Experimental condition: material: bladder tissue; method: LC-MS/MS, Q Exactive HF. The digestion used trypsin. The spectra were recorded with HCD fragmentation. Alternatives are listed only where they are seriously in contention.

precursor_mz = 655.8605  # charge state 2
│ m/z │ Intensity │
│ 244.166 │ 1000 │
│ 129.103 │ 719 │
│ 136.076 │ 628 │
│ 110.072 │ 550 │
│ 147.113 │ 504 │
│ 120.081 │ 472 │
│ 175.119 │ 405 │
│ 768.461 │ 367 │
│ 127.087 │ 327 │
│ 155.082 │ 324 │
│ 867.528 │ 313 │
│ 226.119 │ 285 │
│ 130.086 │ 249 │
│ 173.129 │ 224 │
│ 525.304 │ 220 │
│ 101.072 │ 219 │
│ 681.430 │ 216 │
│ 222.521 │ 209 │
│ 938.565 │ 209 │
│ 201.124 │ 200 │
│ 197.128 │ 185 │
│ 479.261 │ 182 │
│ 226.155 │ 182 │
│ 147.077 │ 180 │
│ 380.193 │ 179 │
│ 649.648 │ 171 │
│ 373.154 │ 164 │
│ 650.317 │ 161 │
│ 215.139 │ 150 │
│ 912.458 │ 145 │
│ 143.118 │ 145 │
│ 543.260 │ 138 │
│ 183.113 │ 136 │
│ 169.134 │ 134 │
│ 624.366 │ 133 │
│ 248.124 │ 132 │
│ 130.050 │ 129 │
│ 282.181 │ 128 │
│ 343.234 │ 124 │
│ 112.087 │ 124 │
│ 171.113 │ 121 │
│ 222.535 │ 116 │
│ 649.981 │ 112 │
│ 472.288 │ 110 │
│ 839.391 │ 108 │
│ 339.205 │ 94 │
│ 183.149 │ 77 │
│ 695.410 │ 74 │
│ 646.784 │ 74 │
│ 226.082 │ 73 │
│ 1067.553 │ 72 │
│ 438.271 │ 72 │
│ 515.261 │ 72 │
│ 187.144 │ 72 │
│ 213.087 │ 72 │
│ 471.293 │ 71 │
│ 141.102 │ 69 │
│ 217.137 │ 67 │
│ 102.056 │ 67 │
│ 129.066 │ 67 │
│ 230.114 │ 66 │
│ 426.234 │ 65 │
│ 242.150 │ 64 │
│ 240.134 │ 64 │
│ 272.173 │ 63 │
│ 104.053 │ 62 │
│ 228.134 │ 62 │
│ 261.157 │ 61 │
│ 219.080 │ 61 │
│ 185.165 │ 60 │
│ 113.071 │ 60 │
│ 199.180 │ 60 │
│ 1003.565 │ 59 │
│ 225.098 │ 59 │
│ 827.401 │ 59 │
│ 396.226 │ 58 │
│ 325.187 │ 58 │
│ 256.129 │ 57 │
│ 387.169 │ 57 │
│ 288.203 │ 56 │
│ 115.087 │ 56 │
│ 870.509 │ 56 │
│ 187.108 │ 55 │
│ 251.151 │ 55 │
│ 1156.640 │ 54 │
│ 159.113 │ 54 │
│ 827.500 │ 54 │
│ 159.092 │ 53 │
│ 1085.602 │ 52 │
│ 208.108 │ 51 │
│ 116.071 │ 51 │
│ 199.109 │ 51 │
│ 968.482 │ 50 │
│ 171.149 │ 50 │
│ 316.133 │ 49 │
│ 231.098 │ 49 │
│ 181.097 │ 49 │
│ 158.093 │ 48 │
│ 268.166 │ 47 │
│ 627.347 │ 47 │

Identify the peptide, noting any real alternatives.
{"GPAM[+15.9949]AVSPLGAVPK": "99%"}

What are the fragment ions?
244.17 is y2; 129.10 is y1-H2O; 147.11 is y1; 768.46 is y8; 127.09 is a2; 155.08 is b2; 867.53 is y9; 226.12 is b3; 130.09 is y1-NH3; 681.43 is y7; 938.57 is y10; 479.26 is b6-CH4SO; 226.16 is y2-H2O; 380.19 is b5-CH4SO; 373.15 is b4; 543.26 is b6; 343.23 is y3; 339.21 is int(PLGA); 1067.55 is b12; 438.27 is int(PLGAV); 515.26 is a6; 471.29 is y5; 242.15 is int(LGA); 104.05 is imm(M); 228.13 is int(GAV); 325.19 is int(GAVP); 387.17 is int(PAM[+15.9949]A); 1156.64 is y12; 1085.60 is y11; 208.11 is b3-H2O; 968.48 is b11; 316.13 is int(PAM[+15.9949]); 268.17 is int(PLG); 627.35 is y13²⁺

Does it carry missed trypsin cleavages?
No missed sites.

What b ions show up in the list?
b2, b3, b4, b6, b11 and b12.

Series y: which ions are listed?
y1, y2, y3, y5, y7, y8, y9, y10, y11, y12 and y13.